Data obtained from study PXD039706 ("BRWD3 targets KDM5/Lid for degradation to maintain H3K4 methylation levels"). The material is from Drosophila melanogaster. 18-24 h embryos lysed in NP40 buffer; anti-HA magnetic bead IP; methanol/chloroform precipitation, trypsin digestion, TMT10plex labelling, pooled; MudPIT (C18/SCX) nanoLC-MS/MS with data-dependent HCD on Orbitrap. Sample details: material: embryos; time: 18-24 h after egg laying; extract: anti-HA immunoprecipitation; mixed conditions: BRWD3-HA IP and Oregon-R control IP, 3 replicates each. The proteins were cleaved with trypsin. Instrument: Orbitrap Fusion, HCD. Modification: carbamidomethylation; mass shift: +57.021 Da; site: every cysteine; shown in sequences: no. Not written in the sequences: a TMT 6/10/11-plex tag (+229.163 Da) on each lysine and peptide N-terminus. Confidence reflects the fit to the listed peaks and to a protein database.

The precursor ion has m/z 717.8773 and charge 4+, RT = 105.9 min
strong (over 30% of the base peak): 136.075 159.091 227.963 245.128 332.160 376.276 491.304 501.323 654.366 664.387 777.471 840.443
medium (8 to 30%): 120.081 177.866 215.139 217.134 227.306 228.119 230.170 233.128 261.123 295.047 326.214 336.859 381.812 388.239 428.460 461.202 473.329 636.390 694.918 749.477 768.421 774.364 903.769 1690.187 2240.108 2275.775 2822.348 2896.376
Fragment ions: 376.276 y1 +K | 491.304 y2 +D | 654.366 y3 +Y | 840.443 y4 +W | 388.239 b2 +GT | 501.323 b3 +L | 664.387 b4 +Y | 777.471 b5 +I | 473.329 a3 | 636.390 a4 | 749.477 a5 | 215.139 int(TL) | 217.134 int(PF-CO) | 233.128 int(PY-CO) | 245.128 int(PF) | 261.123 int(PY) | 332.160 int(PYA) | 461.202 int(PYAE) | 120.081 F immonium | 136.075 Y immonium | 159.091 W immonium | 230.170 whole tag
Interpretation: GTLYIPYAEIAEPFYAWYDK, 90%
PTMs: only the fixed ones; Elemental formula: C135[13C]8H200N24[15N]2O36; Calculated monoisotopic mass: 2867.4828 Da; Precursor error: -0.9 ppm; Explained intensity: 73%; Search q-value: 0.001; Protein's organism: Drosophila melanogaster; Observed mass: 2867.480 Da; Order not shown by the fragments: G1-T2, P6-A16